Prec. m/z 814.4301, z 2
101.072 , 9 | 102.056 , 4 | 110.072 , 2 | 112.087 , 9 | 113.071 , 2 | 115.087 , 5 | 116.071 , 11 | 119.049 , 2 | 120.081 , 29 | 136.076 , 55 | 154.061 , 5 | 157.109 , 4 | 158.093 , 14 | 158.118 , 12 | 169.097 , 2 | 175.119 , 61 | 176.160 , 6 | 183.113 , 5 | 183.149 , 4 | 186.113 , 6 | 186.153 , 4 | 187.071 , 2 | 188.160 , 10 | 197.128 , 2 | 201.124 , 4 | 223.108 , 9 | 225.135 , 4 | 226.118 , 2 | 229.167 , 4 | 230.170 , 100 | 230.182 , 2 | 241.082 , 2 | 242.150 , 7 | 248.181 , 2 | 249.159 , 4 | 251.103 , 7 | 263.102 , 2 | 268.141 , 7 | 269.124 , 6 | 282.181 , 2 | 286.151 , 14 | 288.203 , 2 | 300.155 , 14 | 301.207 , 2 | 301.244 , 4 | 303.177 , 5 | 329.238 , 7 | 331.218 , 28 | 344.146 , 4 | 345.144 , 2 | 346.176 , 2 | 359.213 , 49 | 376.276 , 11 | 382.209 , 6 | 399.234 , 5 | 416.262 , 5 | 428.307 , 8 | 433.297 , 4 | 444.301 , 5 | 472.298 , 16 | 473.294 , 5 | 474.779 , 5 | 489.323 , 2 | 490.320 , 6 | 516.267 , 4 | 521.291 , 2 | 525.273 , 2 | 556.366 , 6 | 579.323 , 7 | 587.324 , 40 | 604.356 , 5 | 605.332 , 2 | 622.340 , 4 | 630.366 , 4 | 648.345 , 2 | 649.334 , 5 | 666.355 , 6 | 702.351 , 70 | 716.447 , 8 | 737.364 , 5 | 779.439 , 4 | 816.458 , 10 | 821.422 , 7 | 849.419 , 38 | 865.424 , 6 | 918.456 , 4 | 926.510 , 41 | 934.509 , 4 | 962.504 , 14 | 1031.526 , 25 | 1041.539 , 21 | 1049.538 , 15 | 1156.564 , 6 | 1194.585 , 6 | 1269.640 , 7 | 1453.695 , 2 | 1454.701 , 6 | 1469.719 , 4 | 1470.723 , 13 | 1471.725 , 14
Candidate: [TMT6plex]-ELN[Deamidated]DFISYLQR
Certainty: 99%
Not ruled out: -
Mods: a TMT 6/10/11-plex tag on the N-terminus and deamidation on N3
Calculated monoisotopic mass: 1626.8456 Da
Error: +0.0 ppm
Protein match: Protein disulfide-isomerase A3 (Pdia3, P27773)
Location: 472-482
Measured neutral mass: 1626.846 Da
Order not shown by the fragments: none
Assignments:
101.072: imm(Q)
102.056: imm(E)
112.087: imm(R-NH3)
120.081: imm(F)
136.076: imm(Y)
157.109: y1-H2O
158.093: y1-NH3
175.119: y1
183.113: int. IS-H2O
201.124: int. IS
223.108: int. SY-CO
230.170: tag ion
242.150: int. LQ
251.103: int. SY
263.102: int. DF
286.151: y2-NH3
303.177: y2
331.218: a1
344.146: int. LN[Deamidated]D
359.213: b1
399.234: y3-NH3
416.262: y3
444.301: a2
472.298: b2
579.323: y4
587.324: b3
648.345: y5-H2O
649.334: y5-NH3
666.355: y5
702.351: b4
779.439: y6
821.422: a5
849.419: b5
926.510: y7
934.509: a6
962.504: b6
1031.526: b7-H2O
1041.539: y8
1049.538: b7
1156.564: y9
1194.585: b8-H2O
1269.640: y10

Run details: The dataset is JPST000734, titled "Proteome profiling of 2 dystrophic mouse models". The material is from Mus musculus. The sample: strain: C57BL/6 background; material: tibialis anterior muscle; health: mixed: healthy and Duchenne muscular dystrophy models; time: 80 weeks of age; multiplexed genotypes: wild type, mdx, mdx52 (3 mice each); fraction: IEF fraction 14. The digestion used trypsin. Instrument = Q Exactive; fragmentation = HCD.